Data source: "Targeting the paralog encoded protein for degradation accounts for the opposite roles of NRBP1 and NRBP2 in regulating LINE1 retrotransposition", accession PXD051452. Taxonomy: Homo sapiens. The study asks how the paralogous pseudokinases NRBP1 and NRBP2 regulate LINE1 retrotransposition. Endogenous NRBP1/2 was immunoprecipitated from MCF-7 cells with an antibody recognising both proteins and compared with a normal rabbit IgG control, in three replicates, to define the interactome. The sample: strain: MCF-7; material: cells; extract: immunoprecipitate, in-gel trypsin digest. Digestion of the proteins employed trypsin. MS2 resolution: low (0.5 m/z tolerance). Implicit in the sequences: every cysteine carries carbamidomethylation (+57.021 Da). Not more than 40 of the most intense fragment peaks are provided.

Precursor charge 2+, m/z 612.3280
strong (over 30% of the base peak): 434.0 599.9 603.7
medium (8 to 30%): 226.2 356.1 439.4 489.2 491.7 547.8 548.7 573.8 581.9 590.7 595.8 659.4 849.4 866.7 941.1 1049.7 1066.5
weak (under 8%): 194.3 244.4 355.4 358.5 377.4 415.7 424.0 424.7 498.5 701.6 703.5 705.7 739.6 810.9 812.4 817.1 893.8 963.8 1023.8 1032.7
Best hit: NKDLYTTGRR, probability 0.99
Modifications: none; Calculated mass: 1222.6418 Da; Backbone bonds with an ion: 7 of 9; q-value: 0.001; Organism: Homo sapiens; Measured neutral mass: 1222.641 Da
Labelled peaks:
603.7: p-H2O++
434.0: y7++
491.7: y8++
1049.7: b9
590.7: y5
489.2: y4
866.7: y7
226.2: b2-NH3
377.4: y6++
358.5: b3
963.8: y8-H2O
1032.7: b9-NH3
893.8: b8